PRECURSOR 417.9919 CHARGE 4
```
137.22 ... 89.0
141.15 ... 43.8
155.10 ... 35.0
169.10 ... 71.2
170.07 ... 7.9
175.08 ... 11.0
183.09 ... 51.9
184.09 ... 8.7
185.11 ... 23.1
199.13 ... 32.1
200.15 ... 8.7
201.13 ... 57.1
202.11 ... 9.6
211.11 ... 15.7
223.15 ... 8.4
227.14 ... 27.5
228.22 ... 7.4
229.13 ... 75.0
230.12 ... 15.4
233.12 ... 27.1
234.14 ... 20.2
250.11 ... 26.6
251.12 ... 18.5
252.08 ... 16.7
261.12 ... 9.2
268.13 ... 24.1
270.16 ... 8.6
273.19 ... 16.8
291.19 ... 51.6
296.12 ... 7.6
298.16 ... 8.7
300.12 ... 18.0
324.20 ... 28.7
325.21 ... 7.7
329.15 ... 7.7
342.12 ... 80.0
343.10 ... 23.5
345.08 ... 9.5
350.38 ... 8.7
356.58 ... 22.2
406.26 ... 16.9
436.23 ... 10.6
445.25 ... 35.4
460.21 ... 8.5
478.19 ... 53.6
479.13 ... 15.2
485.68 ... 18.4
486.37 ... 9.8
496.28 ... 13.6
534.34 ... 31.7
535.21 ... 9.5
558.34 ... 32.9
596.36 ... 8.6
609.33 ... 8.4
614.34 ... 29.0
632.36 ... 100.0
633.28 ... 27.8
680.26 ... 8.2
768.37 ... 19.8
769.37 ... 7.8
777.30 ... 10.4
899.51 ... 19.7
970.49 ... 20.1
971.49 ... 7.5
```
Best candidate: EVLLFPAMK(+8.01)PEDK(+8.01)K(+8.01) (99%)
Chemical formula: C58[13C]18H125N11[15N]6O21S; Mass error: +0.1 ppm; Explained intensity: 44%; Cleavages seen: 11 of 13; Protein match: Lysine--tRNA ligase (KARS1, Q15046); Protein positions: 566-579; Neutral mass: 1667.938 Da
Peaks accounted for: {"y(5)": 632.36, "b(3)": 342.12, "b(2)": 229.13, "a(2)": 201.13, "y(2)": 291.19, "y(1)": 155.10, "y(9)^2": 534.34, "y(5)-H2O": 614.34, "b(3)-H2O or y(8)^3": 324.20, "y(5) M+1": 633.28, "y(4)^2": 268.13, "y(8)": 970.49, "y(6)": 768.37, "y(7)": 899.51, "y(8)^2": 485.68, "y(3)": 406.26, "y(2)-H2O": 273.19, "b(2)-H2O": 211.11, "y(6) M+1": 769.37, "y(8) M+1": 971.49}

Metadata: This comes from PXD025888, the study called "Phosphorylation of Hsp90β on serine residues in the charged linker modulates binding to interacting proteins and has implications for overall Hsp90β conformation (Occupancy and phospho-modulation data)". Sample origin: Homo sapiens. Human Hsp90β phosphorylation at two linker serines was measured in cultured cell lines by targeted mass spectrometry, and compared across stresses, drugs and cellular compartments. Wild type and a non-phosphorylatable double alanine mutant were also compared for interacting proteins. Instrument of acquisition: Orbitrap Fusion. MS2 resolution: low (0.5 m/z tolerance).